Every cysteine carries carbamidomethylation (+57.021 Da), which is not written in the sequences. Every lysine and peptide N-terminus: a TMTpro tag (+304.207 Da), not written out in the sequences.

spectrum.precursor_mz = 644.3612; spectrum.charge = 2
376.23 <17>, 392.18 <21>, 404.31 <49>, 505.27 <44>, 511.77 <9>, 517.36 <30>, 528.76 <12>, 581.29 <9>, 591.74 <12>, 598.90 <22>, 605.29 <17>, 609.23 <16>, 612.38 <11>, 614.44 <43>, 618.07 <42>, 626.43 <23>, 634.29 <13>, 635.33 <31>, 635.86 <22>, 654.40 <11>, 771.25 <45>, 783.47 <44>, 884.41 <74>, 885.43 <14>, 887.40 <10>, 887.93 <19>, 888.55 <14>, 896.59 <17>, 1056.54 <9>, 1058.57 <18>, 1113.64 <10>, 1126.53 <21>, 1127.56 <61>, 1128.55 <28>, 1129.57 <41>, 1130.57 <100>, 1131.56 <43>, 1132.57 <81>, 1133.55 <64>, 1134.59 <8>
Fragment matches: 376.23 [a1]; 392.18 [y3]; 404.31 [b1]; 505.27 [y4]; 517.36 [b2]; 528.76 [b6++]; 626.43 [a3]; 634.29 [y5]; 635.33 [p-H2O++]; 654.40 [b3]; 771.25 [y6]; 783.47 [b4]; 884.41 [y7]; 885.43 [y7 isotope]; 896.59 [b5]; 1056.54 [b6]; 1113.64 [b7]
Best candidate: VLHEICGR 0.99
Elemental formula: C49[13C]7H95N15[15N]2O15S; Monoisotopic mass: 1286.7090 Da; Explained intensity: 39%; Cleavages seen: 7 of 7; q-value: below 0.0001; Taxon: Streptomyces formicae; Residues whose order the peaks leave open: none

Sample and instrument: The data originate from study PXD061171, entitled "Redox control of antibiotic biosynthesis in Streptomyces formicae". Sample source (organism): Streptomyces formicae. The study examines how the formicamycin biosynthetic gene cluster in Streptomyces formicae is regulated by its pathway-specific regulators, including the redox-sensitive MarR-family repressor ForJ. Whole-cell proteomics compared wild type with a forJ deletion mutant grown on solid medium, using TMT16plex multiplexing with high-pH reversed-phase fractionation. Recorded for this sample: material: whole-cell biomass; medium: SFM agar; time: 5 days growth. The protease here was trypsin. Setup: Orbitrap Eclipse, CID. MS2 resolution: low (0.5 m/z tolerance).